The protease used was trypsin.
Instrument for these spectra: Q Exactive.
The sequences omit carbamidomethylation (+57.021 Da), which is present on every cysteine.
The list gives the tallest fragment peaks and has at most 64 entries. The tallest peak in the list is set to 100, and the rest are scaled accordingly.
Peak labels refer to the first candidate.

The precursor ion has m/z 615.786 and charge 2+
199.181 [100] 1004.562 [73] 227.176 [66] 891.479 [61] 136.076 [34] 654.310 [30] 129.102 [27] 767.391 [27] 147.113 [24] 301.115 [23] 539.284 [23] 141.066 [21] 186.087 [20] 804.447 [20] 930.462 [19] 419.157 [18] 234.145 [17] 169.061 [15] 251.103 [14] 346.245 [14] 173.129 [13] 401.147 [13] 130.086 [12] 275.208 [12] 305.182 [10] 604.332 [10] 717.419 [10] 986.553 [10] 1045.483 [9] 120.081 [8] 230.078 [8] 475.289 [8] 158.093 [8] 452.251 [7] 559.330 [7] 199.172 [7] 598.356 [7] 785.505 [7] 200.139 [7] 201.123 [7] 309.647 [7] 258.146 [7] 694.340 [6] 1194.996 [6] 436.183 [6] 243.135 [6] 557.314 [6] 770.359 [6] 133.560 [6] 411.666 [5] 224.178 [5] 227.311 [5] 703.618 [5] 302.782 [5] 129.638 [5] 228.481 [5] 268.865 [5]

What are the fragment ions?
m/z 147.113: y1 +K
m/z 234.145: y2 +S
m/z 305.182: y3 +A
m/z 452.251: y4 +F
m/z 539.284: y5 +S
m/z 654.310: y6 +D
m/z 767.391: y7 +L
m/z 930.462: y8 +Y
m/z 1045.483: y9 +D
m/z 186.087: b2 +AN
m/z 301.115: b3 +D
m/z 129.102: y1-H2O
m/z 130.086: y1-NH3
m/z 169.061: b2-NH3
m/z 158.093: a2
m/z 120.081: immonium F
m/z 136.076: immonium Y

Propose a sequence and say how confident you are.
ANDYLDSFASK
How sure: confident, 99%
Likely interfering peptide: LLLSSLEEAKK (2+), giving b2 227.176, y2 275.208, y3 346.245, y4 475.289, y5 604.332, y6 717.419, y7 804.447, y8 891.479, y9 1004.562